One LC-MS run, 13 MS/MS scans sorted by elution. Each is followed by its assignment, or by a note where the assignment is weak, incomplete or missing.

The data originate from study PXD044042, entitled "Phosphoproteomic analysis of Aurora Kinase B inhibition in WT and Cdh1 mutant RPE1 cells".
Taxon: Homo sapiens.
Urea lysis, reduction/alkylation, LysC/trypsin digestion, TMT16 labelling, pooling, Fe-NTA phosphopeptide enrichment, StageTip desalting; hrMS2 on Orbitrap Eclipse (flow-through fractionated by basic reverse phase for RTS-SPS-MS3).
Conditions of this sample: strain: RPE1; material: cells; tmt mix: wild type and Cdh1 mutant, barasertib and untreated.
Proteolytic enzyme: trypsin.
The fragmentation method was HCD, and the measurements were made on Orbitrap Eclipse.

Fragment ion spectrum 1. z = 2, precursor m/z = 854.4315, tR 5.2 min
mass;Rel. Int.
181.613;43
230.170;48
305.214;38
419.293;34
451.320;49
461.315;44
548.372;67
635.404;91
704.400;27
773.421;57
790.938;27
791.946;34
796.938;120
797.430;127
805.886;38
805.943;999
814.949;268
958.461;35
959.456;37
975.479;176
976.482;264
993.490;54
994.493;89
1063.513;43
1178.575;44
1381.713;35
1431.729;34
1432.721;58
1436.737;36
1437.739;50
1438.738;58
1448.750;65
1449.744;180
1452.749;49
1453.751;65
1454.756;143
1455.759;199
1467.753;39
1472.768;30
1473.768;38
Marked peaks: y1 = 451.320 | y2 = 548.372 | y3 = 635.404 | b1 = 461.315 | b3 = 704.400 | b4-98 = 773.421 | b6-98 = 975.479 | tag ion = 305.214
Assignment: [+304.2071]-RENS[+79.9663]SDSPK[+304.2071]
Match probability: 0.45
Other candidates: [+304.2071]-RENSS[+79.9663]DSPK[+304.2071] - 0.25; [+304.2071]-RENSSDS[+79.9663]PK[+304.2071] - 0.20
Positional isomers that this scan does not fully resolve.
Organism: Homo sapiens

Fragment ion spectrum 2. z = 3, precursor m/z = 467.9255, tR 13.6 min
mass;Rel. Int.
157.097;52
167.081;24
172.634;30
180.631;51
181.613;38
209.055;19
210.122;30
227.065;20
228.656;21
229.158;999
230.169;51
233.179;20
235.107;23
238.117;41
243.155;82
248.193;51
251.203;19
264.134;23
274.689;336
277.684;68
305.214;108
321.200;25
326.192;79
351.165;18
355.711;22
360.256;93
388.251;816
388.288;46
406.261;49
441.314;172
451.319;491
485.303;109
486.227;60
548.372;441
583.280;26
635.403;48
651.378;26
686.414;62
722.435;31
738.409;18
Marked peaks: y1 = 451.319 | y2 = 548.372 | y2^2+ = 274.689 | y3 = 635.403 | y4 = 722.435 | b1 = 486.227 | b2 = 583.280 | b2-98 = 485.303 | tag ion = 305.214
Assignment: [+304.2071]-T[+79.9663]PPSSPK[+304.2071]
Match probability: 0.99
Calculated monoisotopic mass: 1400.7562 Da | Order not fixed by the main ion series: none

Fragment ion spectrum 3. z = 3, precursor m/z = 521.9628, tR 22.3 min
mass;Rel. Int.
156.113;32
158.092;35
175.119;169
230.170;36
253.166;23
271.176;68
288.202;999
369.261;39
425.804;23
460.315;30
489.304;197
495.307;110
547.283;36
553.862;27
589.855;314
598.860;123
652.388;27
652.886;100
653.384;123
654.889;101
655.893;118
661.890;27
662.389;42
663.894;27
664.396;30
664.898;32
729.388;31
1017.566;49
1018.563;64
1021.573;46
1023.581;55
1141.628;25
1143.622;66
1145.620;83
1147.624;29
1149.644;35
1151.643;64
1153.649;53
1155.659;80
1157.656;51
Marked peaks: y1 = 175.119 | y2 = 288.202 | y5 = 547.283 | b1^2+ = 369.261 | b2^2+ = 425.804 | y1-17 = 158.092 | y2-17 = 271.176 | y7-98 = 729.388 | b3-98^2+ = 460.315 | b6-98^2+ = 589.855 | parent-98^3+ = 489.304
Assignment: [+304.2071]-K[+304.2071]LS[+79.9663]SGDLR
Match probability: 0.98
Calculated monoisotopic mass: 1562.8679 Da | Organism: Homo sapiens | Order not fixed by the main ion series: S4-D6

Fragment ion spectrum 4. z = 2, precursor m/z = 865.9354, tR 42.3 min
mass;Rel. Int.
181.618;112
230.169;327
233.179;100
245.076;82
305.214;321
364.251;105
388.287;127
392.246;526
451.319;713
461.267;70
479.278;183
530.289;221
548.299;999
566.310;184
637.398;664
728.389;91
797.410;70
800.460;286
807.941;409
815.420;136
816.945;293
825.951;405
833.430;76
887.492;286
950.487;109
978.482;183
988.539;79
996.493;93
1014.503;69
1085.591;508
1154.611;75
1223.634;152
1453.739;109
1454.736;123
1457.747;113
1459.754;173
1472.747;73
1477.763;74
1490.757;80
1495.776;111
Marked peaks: y1 = 451.319 | y2 = 637.398 | y3 = 800.460 | y4 = 887.492 | y5 = 988.539 | y6 = 1085.591 | b1 = 392.246 | b2 = 479.278 | y7-98 = 1154.611 | b2-18 = 461.267 | b3-98 = 548.299 | b6-98 = 833.430 | b7-98 = 996.493 | a1 = 364.251 | parent-98^2+ = 816.945 | tag ion = 305.214
Assignment: [+304.2071]-SSS[+79.9663]PTSYWK[+304.2071]
Match probability: 0.98
Calculated monoisotopic mass: 1729.8573 Da | Organism: Homo sapiens | Order not fixed by the main ion series: none

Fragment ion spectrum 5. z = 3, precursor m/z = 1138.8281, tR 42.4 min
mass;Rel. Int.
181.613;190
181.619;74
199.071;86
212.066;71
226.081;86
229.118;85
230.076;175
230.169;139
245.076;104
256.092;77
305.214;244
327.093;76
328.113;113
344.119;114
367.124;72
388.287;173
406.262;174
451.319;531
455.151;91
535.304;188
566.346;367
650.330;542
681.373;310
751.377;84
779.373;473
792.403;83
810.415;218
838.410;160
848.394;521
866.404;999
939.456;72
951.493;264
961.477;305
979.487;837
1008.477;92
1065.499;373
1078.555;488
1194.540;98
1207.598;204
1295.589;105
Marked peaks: y1 = 451.319 | y2 = 566.346 | y3 = 681.373 | y4 = 810.415 | y5 = 939.456 | b1 = 406.262 | b2 = 535.304 | b3 = 650.330 | b4 = 779.373 | b5 = 866.404 | b6 = 979.487 | b7 = 1078.555 | b8 = 1207.598 | y4-18 = 792.403 | y6-98 = 1008.477 | y7-98 = 1065.499 | y8-98 = 1194.540 | y9-98 = 1295.589 | b5-18 = 848.394 | b6-18 = 961.477 | a4 = 751.377 | a5 = 838.410 | a6 = 951.493 | internal VE = 229.118 | internal ND = 230.076 | internal ED = 245.076 | internal NND = 344.119 | tag ion = 305.214
Assignment: [+304.2071]-TEDESLVENNDNIDETEGS[+79.9663]EEDDK[+304.2071]
Match probability: 0.99
Calculated monoisotopic mass: 3413.4652 Da | Organism: Homo sapiens | Order not fixed by the main ion series: N9-S19

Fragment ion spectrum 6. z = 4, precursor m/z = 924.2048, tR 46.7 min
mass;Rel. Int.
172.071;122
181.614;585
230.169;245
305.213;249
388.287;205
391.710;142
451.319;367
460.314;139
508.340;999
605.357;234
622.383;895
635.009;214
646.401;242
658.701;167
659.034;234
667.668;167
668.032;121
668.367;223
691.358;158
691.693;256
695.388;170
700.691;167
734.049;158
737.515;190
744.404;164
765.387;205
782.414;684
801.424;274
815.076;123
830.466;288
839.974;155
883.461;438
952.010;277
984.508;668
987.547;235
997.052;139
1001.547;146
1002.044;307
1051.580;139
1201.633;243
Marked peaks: y1 = 451.319 | y2 = 508.340 | y3 = 622.383 | y4 = 782.414 | y4^2+ = 391.710 | y5 = 883.461 | y6 = 984.508 | b1 = 737.515 | b6^2+ = 695.388 | y3-17 = 605.357 | y4-17 = 765.387 | b3-98^2+ = 460.314 | b6-98^2+ = 646.401 | internal NG = 172.071 | tag ion = 305.213
Assignment: [+304.2071]-K[+304.2071]LS[+79.9663]SERPSS[+79.9663]DGEGVVENGITTC[+57.0215]NGK[+304.2071]
Match probability: 0.45
Other candidates: [+304.2071]-K[+304.2071]LS[+79.9663]SERPS[+79.9663]SDGEGVVENGITTC[+57.0215]NGK[+304.2071] - 0.30; [+304.2071]-K[+304.2071]LSS[+79.9663]ERPSS[+79.9663]DGEGVVENGITTC[+57.0215]NGK[+304.2071] - 0.05; something unlisted - 0.20
Positional isomers that this scan does not fully resolve.
Organism: Homo sapiens

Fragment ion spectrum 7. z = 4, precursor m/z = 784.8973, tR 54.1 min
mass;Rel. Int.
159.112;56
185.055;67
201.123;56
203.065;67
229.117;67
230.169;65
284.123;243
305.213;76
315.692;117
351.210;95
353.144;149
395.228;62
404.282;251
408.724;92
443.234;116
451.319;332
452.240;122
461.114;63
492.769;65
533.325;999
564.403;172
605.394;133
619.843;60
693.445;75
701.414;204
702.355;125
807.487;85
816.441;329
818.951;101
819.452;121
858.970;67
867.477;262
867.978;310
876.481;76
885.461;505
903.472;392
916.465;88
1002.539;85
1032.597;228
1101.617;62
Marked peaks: y1 = 451.319 | y2 = 564.403 | y3 = 693.445 | y4 = 807.487 | y6 = 1032.597 | y13^2+ = 916.465 | b1 = 404.282 | b2 = 533.325 | b4 = 701.414 | b5 = 816.441 | b6 = 903.472 | b7 = 1002.539 | y7-98 = 1101.617 | y8-98^2+ = 619.843 | y12-98^2+ = 818.951 | y13-98^2+ = 867.477 | b6-18 = 885.461 | internal DS-18 = 185.055 | internal SI = 201.123 | internal DS = 203.065 | internal VE = 229.117 | internal PAD = 284.123 | internal PPSI = 395.228 | tag ion = 305.213 | y12-98^2+ iso1 = 819.452 | y13-98^2+ iso1 = 867.978
Assignment: [+304.2071]-VEPADSVESSPPSITHS[+79.9663]PQNELK[+304.2071]
Match probability: 0.98
Calculated monoisotopic mass: 3135.5622 Da | Organism: Homo sapiens | Order not fixed by the main ion series: P3-A4, E8-S10, P11-S17, P18-Q19

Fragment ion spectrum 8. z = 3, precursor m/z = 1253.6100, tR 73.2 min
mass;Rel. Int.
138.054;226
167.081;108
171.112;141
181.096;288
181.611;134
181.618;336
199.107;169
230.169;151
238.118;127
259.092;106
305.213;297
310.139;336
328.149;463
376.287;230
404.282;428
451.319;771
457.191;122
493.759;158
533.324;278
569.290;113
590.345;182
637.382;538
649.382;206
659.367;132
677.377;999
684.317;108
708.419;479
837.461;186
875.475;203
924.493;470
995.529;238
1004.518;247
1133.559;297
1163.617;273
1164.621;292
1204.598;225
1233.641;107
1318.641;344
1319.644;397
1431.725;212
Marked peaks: y1 = 451.319 | y3 = 637.382 | y4 = 708.419 | y5 = 837.461 | y6 = 924.493 | y7 = 995.529 | y9 = 1163.617 | b1 = 404.282 | b2 = 533.324 | b3 = 590.345 | b4 = 677.377 | b6 = 875.475 | b7 = 1004.518 | b8 = 1133.559 | b9 = 1204.598 | b10 = 1318.641 | b11 = 1431.725 | b4-18 = 659.367 | a1 = 376.287 | a4 = 649.382 | internal PT-28 = 171.112 | internal PT-18 = 181.096 | internal PT = 199.107 | internal EE = 259.092 | internal PTE-18 = 310.139 | internal PTE = 328.149 | internal PTEE = 457.191 | internal PTELQ = 569.290 | internal PTELQD = 684.317 | tag ion = 305.213 | y9 iso1 = 1164.621 | b10 iso1 = 1319.644
Assignment: [+304.2071]-VEGSPTEEANLPTELQDNSLS[+79.9663]PAASEAGEK[+304.2071]
Match probability: 0.80
Other candidates: [+304.2071]-VEGSPTEEANLPTELQDNS[+79.9663]LSPAASEAGEK[+304.2071] - 0.15; [+304.2071]-VEGSPTEEANLPT[+79.9663]ELQDNSLSPAASEAGEK[+304.2071] - 0.05
Positional isomers that this scan does not fully resolve.
Organism: Homo sapiens

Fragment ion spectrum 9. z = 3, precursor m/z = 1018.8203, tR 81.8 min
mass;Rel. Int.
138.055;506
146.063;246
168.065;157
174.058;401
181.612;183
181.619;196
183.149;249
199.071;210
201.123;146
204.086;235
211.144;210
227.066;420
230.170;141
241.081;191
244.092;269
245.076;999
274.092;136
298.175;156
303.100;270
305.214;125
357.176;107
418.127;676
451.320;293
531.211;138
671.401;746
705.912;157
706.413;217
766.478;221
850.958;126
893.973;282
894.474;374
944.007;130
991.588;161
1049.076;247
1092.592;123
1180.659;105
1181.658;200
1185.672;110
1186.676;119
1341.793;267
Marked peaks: y1 = 451.320 | y4 = 766.478 | y6 = 991.588 | y9 = 1341.793 | y9^2+ = 671.401 | b1 = 174.058 | b2 = 303.100 | b3 = 418.127 | b4 = 531.211 | y10-98^2+ = 705.912 | y14-98^2+ = 893.973 | a1 = 146.063 | internal SPL = 298.175 | internal LDQ = 357.176 | tag ion = 305.214 | y10-98^2+ iso1 = 706.413 | y14-98^2+ iso1 = 894.474
Assignment: [+42.0106]-MEDLDQSPLVSSSDS[+79.9663]PPRPQPAFK[+304.2071]
Match probability: 0.85
Other candidates: something unlisted - 0.15
Calculated monoisotopic mass: 3053.4378 Da | Organism: Homo sapiens | Order not fixed by the main ion series: D5-S15, P16-R18, P19-Q20, P21-F23

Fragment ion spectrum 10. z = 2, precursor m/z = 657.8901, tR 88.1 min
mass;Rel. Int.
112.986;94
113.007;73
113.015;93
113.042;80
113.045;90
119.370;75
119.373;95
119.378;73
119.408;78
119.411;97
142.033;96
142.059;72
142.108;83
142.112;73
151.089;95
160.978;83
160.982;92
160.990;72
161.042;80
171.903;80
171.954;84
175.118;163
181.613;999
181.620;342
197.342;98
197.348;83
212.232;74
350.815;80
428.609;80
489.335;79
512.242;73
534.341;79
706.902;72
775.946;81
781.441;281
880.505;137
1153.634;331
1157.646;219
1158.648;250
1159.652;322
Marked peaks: y1 = 175.118 | y4 = 534.341 | b2 = 489.335 | b4 = 781.441 | b5 = 880.505
Assignment: [+304.2071]-AIYEVLFR
Match probability: 0.90
Calculated monoisotopic mass: 1313.7668 Da | Organism: Homo sapiens | Order not fixed by the main ion series: A1-I2, Y3-E4, L6-F7

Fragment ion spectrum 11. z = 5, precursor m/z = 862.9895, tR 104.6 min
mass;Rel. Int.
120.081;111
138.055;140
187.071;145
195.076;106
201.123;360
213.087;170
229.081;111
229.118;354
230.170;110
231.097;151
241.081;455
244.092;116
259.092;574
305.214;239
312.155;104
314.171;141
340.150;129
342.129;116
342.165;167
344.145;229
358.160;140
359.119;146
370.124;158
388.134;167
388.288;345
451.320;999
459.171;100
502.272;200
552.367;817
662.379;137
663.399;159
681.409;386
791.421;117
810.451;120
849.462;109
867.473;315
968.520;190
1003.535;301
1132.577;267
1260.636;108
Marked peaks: y1 = 451.320 | y2 = 552.367 | y3 = 681.409 | y4 = 810.451 | y5 = 867.473 | y6 = 968.520 | b2 = 229.081 | b3 = 342.165 | b6 = 1003.535 | b6^2+ = 502.272 | b7 = 1132.577 | b8 = 1260.636 | y3-18 = 663.399 | y5-18 = 849.462 | a3 = 314.171 | internal GE = 187.071 | internal DI-28 = 201.123 | internal ET-18 = 213.087 | internal DI = 229.118 | internal ET = 231.097 | internal EE-18 = 241.081 | internal DQ = 244.092 | internal EE = 259.092 | internal ELD-18 = 340.150 | internal DID = 344.145 | internal ELD = 358.160 | internal DQD = 359.119 | internal EEE-18 = 370.124 | internal EEE = 388.134 | internal DLDD = 459.171 | internal DNK[+304.2071] = 662.379 | internal DNK[+304.2071]E = 791.421 | tag ion = 305.214
Assignment: [+42.0106]-ADIDNK[+304.2071]EQS[+79.9663]ELDQDLDDVEEVEEEETGEETK[+304.2071]
Match probability: 0.90
Calculated monoisotopic mass: 4309.9143 Da | Organism: Homo sapiens | Order not fixed by the main ion series: A1-D2, D4-K6, S9-E25

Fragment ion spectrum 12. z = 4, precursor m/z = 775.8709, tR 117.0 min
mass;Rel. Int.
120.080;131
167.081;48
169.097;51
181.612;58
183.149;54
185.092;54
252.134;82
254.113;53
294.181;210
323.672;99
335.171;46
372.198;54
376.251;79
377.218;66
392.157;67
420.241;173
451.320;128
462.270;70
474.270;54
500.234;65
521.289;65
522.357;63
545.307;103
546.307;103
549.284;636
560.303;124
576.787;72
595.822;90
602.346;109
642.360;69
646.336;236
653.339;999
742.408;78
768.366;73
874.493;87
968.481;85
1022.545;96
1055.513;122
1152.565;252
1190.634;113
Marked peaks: y5 = 653.339 | y6 = 768.366 | y8 = 968.481 | y9 = 1055.513 | y10 = 1152.565 | y10^2+ = 576.787 | b1 = 420.241 | b2 = 549.284 | b3 = 646.336 | b7-98 = 1022.545 | b9-98 = 1190.634 | a2 = 521.289 | internal PS-18 = 167.081 | internal PA = 169.097 | internal PS = 185.092 | internal PLT[+79.9663] = 392.157 | internal PSSLD = 500.234 | F immonium = 120.080
Assignment: [+304.2071]-DEPPPLS[+79.9663]PAPLT[+79.9663]PATPSSLDPFFSR
Match probability: 0.50
Other candidates: [+304.2071]-DEPPPLS[+79.9663]PAPLTPAT[+79.9663]PSSLDPFFSR - 0.35
Positional isomers that this scan does not fully resolve.
Organism: Homo sapiens

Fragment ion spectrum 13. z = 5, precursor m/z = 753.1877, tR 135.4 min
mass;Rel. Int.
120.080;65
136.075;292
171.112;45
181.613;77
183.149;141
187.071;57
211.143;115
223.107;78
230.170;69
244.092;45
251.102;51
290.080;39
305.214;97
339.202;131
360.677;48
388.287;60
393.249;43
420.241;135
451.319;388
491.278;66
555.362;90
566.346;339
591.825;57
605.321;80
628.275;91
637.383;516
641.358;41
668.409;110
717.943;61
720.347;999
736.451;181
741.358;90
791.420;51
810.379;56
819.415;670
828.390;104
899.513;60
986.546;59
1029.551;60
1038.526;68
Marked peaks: y1 = 451.319 | y2 = 566.346 | y3 = 637.383 | y4 = 736.451 | y5 = 899.513 | y6 = 986.546 | b1 = 420.241 | b2 = 491.278 | b3 = 605.321 | b4 = 720.347 | b5 = 819.415 | b7 = 1029.551 | a5 = 791.420 | internal GL = 171.112 | internal PI-28 = 183.149 | internal GE = 187.071 | internal PI = 211.143 | internal SY-28 = 223.107 | internal GEG = 244.092 | internal SY = 251.102 | internal C[+57.0215]E = 290.080 | internal PIQ = 339.202 | internal PIQC[+57.0215]E = 628.275 | internal PIQC[+57.0215]EI = 741.358 | Y immonium = 136.075 | tag ion = 305.214
Assignment: [+304.2071]-DANDVPIQC[+57.0215]EISPLISYAGEGLESYVADK[+304.2071]
Match probability: 0.90
Calculated monoisotopic mass: 3760.9003 Da | Organism: Homo sapiens | Order not fixed by the main ion series: P6-I7, Q8-E23